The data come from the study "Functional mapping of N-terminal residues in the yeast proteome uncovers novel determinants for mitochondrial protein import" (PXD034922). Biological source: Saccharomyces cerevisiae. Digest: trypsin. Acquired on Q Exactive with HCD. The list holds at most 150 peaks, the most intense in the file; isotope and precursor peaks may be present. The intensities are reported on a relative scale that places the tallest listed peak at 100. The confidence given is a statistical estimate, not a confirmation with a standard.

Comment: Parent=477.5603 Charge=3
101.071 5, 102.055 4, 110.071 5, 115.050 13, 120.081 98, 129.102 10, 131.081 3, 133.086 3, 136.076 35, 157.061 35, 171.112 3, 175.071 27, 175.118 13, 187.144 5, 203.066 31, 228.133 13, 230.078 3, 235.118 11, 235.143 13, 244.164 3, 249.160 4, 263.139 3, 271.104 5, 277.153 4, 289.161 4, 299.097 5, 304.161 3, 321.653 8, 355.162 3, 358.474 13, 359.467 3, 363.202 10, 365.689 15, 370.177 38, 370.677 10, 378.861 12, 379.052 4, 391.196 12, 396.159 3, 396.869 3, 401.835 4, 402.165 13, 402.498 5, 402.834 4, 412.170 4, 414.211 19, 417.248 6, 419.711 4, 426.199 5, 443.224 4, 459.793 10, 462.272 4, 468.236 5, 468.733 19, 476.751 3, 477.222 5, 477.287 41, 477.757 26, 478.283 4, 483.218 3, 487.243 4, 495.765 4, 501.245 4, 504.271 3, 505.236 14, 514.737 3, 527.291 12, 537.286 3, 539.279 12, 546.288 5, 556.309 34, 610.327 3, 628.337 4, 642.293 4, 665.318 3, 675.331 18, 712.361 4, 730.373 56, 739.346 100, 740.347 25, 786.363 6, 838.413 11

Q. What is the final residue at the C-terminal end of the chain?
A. Arginine, symbol R.

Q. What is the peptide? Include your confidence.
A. SDGGLYVPHSENR, probability 99%

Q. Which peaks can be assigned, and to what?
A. 102.055 immonium E, 110.071 immonium H, 136.076 immonium Y, 175.071 a2+, 175.118 y1+, 203.066 b2+, 228.133 internal GGL, 230.078 internal DGG, 289.161 y2+, 299.097 b4-H2O+, 321.653 y5++, 370.177 y6++, 370.677 y6++ isotope, 391.196 y10+++, 419.711 y7++, 501.245 y8++, 505.236 y4+, 642.293 y5+, 739.346 y6+, 740.347 y6+ isotope, 838.413 y7+